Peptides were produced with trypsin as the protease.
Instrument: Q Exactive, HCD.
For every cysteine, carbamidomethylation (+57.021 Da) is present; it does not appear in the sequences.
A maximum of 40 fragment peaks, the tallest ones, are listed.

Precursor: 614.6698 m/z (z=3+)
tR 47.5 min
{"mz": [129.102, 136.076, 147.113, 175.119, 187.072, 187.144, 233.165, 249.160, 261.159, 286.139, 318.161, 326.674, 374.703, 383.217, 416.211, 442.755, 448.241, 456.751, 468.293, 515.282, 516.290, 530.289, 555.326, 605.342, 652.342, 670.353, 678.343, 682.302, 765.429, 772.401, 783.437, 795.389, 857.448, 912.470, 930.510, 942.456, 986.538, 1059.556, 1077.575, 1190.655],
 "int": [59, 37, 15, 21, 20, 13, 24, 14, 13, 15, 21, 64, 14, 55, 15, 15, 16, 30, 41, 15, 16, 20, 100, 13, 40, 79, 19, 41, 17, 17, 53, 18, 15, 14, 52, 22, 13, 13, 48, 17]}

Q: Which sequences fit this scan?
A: KTADVHLFFIDSPPVR (99%)

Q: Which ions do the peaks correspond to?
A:
175.119 → y1
187.072 → internal-AD
233.165 → internal-LF-CO
261.159 → internal-LF
286.139 → internal-ADV
318.161 → b6-NH3(2+)
326.674 → b6(2+)
374.703 → b7-NH3(2+)
383.217 → b7(2+)
416.211 → b4
448.241 → b8-NH3(2+)
456.751 → b8(2+)
468.293 → y4
515.282 → b5
530.289 → b9(2+)
555.326 → y5
652.342 → b6
670.353 → y6
765.429 → b7
783.437 → y7
857.448 → y15(2+)
930.510 → y8
1059.556 → b9
1077.575 → y9
1190.655 → y10

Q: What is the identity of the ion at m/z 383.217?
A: The ion b7(2+) gives the peak at m/z 383.217; it corresponds to the first 7 residues (KTADVHL), charge 2+.

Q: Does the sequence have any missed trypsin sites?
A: 1, on the C-terminal side of K1.

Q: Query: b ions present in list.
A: b4, b5, b6, b7, b8 and b9.